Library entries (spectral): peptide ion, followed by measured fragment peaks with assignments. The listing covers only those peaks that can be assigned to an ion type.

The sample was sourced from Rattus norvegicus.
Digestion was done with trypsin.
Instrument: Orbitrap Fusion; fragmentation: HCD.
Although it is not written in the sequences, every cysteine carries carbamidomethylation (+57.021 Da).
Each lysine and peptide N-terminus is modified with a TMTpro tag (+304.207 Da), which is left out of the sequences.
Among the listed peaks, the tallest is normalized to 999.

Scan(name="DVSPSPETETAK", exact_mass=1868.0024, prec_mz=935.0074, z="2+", mz_values=[185.092,227.102,305.214,310.139,314.135,328.149,411.187,420.241,451.319,457.193,491.314,519.309,522.357,578.347,588.331,606.341,623.404,752.448,762.431,772.416,790.426,853.495,1016.522,1061.574,1079.589,1166.619,1245.658,1246.607,1263.675,1329.647,1350.704,1418.696,1449.770], intensity_values=[32,58,146,41,29,41,32,999,419,35,118,327,240,94,73,418,217,77,82,50,170,138,66,20,210,35,29,41,109,24,62,21,28], assignment=["int SP","int PE","whole tag","int PET-18","int SPE","int PET","int PSPE","b1","y1","int PETE","a2","b2","y2","a3","b3-18","b3","y3","y4","a5","b5-18","b5","y5","b7","y7-18","y7","y8","y9-18","b9","y9","b10-18","y10","b11","y11"])
Confidence: 0.99

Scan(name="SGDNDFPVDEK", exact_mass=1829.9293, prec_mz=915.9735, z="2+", mz_values=[305.214,364.251,392.246,451.320,562.351,564.294,580.362,678.335,695.389,793.364,891.511,912.435,940.431,1038.577,1251.578], intensity_values=[393,141,152,557,169,251,460,90,310,999,384,144,383,164,136], assignment=["whole tag","a1","b1","y1","y2-18","b3","y2","b4","y3","b5","y5","a6","b6","y6","b9"])
Confidence: 0.99

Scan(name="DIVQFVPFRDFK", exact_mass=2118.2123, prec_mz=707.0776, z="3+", mz_values=[120.081,217.133,228.134,245.128,305.214,375.202,420.241,451.319,505.330,533.325,598.388,632.393,713.416,760.452,761.422,850.499,879.526,907.520,1006.589,1096.610,1113.637,1212.705,1359.775,1470.815,1487.834,1586.901], intensity_values=[326,102,68,73,191,88,999,196,97,614,257,442,122,528,65,89,88,277,157,125,291,85,100,75,75,74], assignment=["imm(F)","int PF-28","int VQ","int PF","whole tag","int VQF","b1","y1","a2","b2","y2","b3","y3","b4","b10^2","y11^2","a5","b5","b6","y6-17","y6","y7","y8","y9-17","y9","y10"])
Confidence: 0.99

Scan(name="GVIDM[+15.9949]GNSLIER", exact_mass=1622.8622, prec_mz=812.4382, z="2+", mz_values=[157.108,158.092,175.119,287.134,304.161,305.214,362.236,372.188,400.219,417.245,433.309,461.304,530.329,546.393,574.388,617.362,661.420,689.415,714.377,731.404,772.452,780.439,788.426,829.472,871.463,935.458,943.517,986.490,1030.546,1099.571,1198.640], intensity_values=[25,49,360,50,45,58,286,26,44,44,203,322,90,83,197,62,71,360,37,35,35,330,149,26,999,42,40,90,31,84,29], assignment=["y1-18","y1-17","y1","y2-17","y2","whole tag","b1","int GNSL","y3-17","y3","a2","b2","y4","a3","b3","y5","a4","b4","y6-17","y6","b5-64","precursor-64^2","y7","b6-64","y8-64","y8","b7-64","y9-64","b8-64","y10-64","y11-64"])
Confidence: 0.99

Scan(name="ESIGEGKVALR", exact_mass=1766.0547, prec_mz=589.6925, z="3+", mz_values=[158.092,175.119,305.214,359.240,406.262,434.257,458.309,474.319,503.278,521.289,606.378,634.372,655.383,667.409,691.394,704.917,740.437,820.438,1133.695,1333.810], intensity_values=[220,999,661,118,107,369,108,121,110,321,110,216,233,158,124,130,218,113,173,125], assignment=["y1-17","y1","whole tag","y3","a1","b1","y4","y6^2","b2-18","b2","a3","b3","b7^2","y10^2","b4","b8^2","b9^2","b5","y8","y10"])
Confidence: 0.99